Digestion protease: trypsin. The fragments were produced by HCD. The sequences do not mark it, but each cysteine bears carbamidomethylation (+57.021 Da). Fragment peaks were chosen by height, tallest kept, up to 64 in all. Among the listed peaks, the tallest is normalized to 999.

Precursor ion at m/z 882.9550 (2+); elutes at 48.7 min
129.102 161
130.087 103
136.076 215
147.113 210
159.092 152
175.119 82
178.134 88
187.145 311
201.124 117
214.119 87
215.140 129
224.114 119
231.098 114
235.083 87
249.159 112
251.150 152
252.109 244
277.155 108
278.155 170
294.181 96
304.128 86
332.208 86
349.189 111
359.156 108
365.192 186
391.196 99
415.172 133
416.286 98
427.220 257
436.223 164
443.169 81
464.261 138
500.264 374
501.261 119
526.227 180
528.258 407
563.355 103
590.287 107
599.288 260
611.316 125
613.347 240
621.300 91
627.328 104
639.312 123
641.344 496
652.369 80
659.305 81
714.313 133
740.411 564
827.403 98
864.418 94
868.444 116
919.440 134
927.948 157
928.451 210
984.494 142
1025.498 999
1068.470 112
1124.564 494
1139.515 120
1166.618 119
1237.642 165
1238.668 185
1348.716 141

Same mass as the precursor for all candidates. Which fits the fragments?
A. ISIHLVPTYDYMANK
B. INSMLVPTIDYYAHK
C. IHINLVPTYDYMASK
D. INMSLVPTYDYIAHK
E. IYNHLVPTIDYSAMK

Candidate E. The matched b and y ions number 2 for A, 1 for B, 6 for C, 1 for D and 17 for E.

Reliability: 0.99
Peak assignments: y1-H2O (129.102) | y1-NH3 (130.087) | immonium Y (136.076) | y1 (147.113) | TI-CO internal (187.145) | TI internal (215.140) | NH-CO internal (224.114) | a2 (249.159) | HL internal (251.150) | NH internal (252.109) | b2 (277.155) | y2 (278.155) | y3 (349.189) | NHL internal (365.192) | b3 (391.196) | YNH internal (415.172) | PTID internal (427.220) | y4 (436.223) | NHLV internal (464.261) | a4 (500.264) | b4 (528.258) | PTIDY internal (590.287) | y5 (599.288) | a5 (613.347) | b5 (641.344) | y6 (714.313) | b6 (740.411) | y7 (827.403) | y8 (928.451) | y9 (1025.498) | y10 (1124.564) | b10 (1166.618) | y11 (1237.642)